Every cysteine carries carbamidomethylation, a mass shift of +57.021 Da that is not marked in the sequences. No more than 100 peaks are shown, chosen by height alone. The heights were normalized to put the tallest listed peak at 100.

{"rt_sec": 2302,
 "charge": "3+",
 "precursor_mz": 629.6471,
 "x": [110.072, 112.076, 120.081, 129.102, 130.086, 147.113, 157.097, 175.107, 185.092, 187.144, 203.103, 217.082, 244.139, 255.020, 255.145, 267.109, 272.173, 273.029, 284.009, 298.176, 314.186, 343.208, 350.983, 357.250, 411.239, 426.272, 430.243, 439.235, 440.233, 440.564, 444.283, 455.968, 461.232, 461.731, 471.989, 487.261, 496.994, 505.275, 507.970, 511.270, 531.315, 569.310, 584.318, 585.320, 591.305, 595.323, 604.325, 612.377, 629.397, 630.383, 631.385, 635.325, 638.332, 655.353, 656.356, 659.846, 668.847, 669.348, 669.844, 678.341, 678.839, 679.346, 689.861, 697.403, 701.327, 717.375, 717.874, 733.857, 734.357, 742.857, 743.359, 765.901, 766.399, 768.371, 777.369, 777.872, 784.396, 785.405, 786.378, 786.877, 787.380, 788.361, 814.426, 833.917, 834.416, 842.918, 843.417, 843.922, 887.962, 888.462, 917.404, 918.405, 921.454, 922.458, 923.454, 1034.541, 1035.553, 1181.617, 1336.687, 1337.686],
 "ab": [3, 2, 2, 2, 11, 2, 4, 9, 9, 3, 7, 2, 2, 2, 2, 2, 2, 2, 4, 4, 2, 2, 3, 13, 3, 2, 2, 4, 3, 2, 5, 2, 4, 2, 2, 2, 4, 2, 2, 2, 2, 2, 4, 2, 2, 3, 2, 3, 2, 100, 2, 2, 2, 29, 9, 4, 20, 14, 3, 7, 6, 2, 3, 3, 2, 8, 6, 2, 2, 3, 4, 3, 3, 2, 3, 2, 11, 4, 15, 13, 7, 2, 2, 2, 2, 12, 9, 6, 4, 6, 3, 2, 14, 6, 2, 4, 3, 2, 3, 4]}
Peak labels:
y(2) +PR: 272.17
y(4) +GT: 430.24
y(6) +PQ: 655.35
y(7) +E: 784.40
y(8) +H: 921.45
y(8) 2+: 461.23
y(9) +L: 1034.54
y(10) +F: 1181.62
y(10) 2+: 591.31
y(12) 2+ +SS: 678.34
y(13) 2+ +E: 742.86
y(14) 2+ +S: 786.38
y(15) 2+ +L: 842.92
b(2) +TT: 203.10
y(2)-NH3: 255.15
y(6)-NH3: 638.33
y(13)-H2O 2+: 733.86
y(13)-NH3 2+: 734.36
y(14)-H2O 2+: 777.37
y(15)-H2O 2+: 833.92
b(2)-H2O: 185.09
b(3)-H2O: 298.18
a(2): 175.11
int(SE): 217.08
int(HE): 267.11
imm H: 110.07
imm F: 120.08
y(8) 2+ isotope: 461.73
y(6) isotope: 656.36
y(12) 2+ isotope: 678.84
y(12) 2+ 2nd isotope: 679.35
y(13) 2+ isotope: 743.36
y(14)-H2O 2+ isotope: 777.87
y(7) isotope: 785.41
y(14) 2+ isotope: 786.88
y(14) 2+ 2nd isotope: 787.38
y(15)-H2O 2+ isotope: 834.42
y(15) 2+ isotope: 843.42
y(15) 2+ 2nd isotope: 843.92
y(8) isotope: 922.46
y(8) 2nd isotope: 923.45
y(9) isotope: 1035.55
Match: TTLSESSFLHEPQGTPR (99%)
Modified residues: none
Elemental formula: C81H127N23O29
Theoretical neutral mass: 1885.9170 Da
Mass error: +1.3 ppm
Matched intensity: 43%
From protein: Protein phosphatase Slingshot homolog 1 (SSH1, Q8WYL5)
Measured neutral mass: 1885.919 Da
Stretches of unproven order: P12-Q13, G14-T15, P16-R17

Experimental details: The sample derives from Homo sapiens. Method used for fragmentation: HCD.